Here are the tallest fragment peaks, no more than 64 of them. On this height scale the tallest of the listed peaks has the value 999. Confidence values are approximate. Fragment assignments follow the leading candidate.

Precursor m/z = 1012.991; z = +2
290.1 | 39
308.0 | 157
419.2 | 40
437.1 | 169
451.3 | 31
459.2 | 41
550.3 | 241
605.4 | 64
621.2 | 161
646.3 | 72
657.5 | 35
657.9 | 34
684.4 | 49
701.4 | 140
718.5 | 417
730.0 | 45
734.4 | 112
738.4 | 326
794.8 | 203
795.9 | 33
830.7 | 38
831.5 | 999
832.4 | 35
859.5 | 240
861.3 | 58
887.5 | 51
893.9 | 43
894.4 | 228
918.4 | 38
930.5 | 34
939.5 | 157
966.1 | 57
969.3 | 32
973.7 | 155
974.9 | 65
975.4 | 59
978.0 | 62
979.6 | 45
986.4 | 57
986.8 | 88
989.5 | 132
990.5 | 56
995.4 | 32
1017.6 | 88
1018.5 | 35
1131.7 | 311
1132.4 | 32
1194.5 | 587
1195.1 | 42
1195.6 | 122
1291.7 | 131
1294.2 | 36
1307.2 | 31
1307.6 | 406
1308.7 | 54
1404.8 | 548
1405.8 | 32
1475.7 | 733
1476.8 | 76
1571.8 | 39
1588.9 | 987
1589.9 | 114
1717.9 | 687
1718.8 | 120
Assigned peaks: 290.1 = y2-18, 308.0 = y2, 419.2 = y3-18, 437.1 = y3, 459.2 = b2-18, 550.3 = y4, 605.4 = b3, 621.2 = y5, 701.4 = b4-17, 718.5 = b4, 734.4 = y6, 831.5 = b5, 832.4 = b5 isotope, 894.4 = y7, 989.5 = a6, 1017.6 = b6, 1018.5 = b6 isotope, 1131.7 = b7, 1194.5 = y9, 1291.7 = b8, 1307.6 = y10, 1308.7 = y10 isotope, 1404.8 = b9, 1405.8 = b9 isotope, 1475.7 = b10, 1476.8 = b10 isotope, 1571.8 = b11-17, 1588.9 = b11, 1589.9 = b11 isotope, 1717.9 = b12, 1718.8 = b12 isotope
Top hit: (tmtpro)-GDQILWNC(cam)LALEC(cam)E
Probability: 99%
Intensity explained: 76%; Backbone bonds with an ion: 10 of 13; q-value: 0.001; From protein: Uncharacterized protein (KY5_6404c, A0A291QIL1); Precursor neutral mass: 2023.967 Da; Stretches of unproven order: G1-Q3, C13-E14

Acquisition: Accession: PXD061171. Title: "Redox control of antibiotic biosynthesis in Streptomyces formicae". Organism: Streptomyces formicae. Sample conditions: material: whole-cell biomass; medium: SFM agar; time: 5 days growth. The digest was prepared with trypsin. MS2 spectra: CID, acquired on Orbitrap Eclipse. Expect fragment mass errors of up to 0.5 m/z.